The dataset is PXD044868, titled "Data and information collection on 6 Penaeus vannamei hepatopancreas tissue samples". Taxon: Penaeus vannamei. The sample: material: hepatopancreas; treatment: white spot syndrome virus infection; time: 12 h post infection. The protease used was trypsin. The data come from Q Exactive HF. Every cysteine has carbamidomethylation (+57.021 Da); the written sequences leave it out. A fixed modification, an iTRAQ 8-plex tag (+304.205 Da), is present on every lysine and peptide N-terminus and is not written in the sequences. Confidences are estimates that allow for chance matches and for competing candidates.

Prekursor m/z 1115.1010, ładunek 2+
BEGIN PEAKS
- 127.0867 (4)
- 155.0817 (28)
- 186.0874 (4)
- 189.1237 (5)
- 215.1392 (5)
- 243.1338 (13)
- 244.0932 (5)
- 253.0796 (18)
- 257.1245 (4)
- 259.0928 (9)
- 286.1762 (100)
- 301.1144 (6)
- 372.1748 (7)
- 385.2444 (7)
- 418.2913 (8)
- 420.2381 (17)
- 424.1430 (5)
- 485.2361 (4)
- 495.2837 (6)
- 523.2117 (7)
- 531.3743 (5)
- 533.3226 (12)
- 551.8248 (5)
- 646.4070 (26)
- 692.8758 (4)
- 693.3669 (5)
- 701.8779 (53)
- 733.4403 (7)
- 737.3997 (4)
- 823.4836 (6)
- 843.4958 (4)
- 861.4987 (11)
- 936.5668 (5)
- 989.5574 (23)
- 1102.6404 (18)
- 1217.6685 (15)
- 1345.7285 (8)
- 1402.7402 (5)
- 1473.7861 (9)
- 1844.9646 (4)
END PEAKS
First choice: DLLSQQIDQGALEEVPGL - near certain, 99%
Modified residues: only the fixed ones; Calculated mass: 2228.1843 Da; Precursor error: +1.4 ppm; Cleavages seen: 14 of 17; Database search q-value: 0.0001; Observed mass: 2228.187 Da
Explained peaks: y2 +GL 189.12, y3 +P 286.18, y4 +V 385.24, b1 +D 420.24, b2 +L 533.32, b3 +L 646.41, b4 +S 733.44, b5 +Q 861.50, b6 +Q 989.56, b7 +I 1102.64, b8 +D 1217.67, b9 +Q 1345.73, b10 +G 1402.74, b11 +A 1473.79, b14 +LEE 1844.96, b5-H2O 843.50, int. PG-CO 127.09, int. PG 155.08, int. QG 186.09, int. LE-CO 215.14, int. LE 243.13, int. DQ 244.09, int. QQ 257.12, int. EE 259.09, int. DQG 301.11, int. LEE 372.17, int. QQID 485.24